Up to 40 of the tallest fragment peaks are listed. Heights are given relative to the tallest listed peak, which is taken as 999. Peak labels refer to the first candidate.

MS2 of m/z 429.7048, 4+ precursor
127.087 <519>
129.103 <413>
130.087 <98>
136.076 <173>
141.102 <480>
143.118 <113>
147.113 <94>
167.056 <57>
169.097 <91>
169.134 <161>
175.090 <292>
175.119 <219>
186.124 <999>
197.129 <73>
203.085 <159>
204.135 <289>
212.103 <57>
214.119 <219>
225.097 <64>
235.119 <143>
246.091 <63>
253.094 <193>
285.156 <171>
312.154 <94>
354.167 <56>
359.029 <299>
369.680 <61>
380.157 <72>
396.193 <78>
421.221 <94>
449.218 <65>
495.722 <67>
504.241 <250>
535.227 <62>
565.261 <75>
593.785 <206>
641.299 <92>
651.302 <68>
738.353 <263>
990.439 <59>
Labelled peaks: y1 +K (147.113) | y2 +G (204.135) | y6 (504.241) | y7 +H (641.299) | y8 +P (738.353) | y8^2 (369.680) | y10 +DH (990.439) | y10^2 (495.722) | y12^2 +PV (593.785) | y12^3 (396.193) | b2 +(cam)-GV (214.119) | b3 +A (285.156) | y1-18 (129.103) | y1-17 (130.087) | a2 (186.124) | internal PV-28 (169.134) | internal AM-28 (175.090) | internal PV (197.129) | internal AM (203.085) | internal NP (212.103) | internal DH-28 (225.097) | internal HP (235.119) | internal MN (246.091) | internal DH (253.094) | internal PVD (312.154) | internal PVDH (449.218) | internal PHGGGE (535.227)
Putative IDs:
#1 (cam)-GVAMNPVDHPHGGGEGK - leaning
Neutral mass: 1714.790 Da

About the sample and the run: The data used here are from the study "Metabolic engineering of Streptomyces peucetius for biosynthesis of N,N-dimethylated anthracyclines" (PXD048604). Derived from Streptomyces peucetius subsp. caesius. Enzyme: trypsin. Setup: Q Exactive HF, HCD.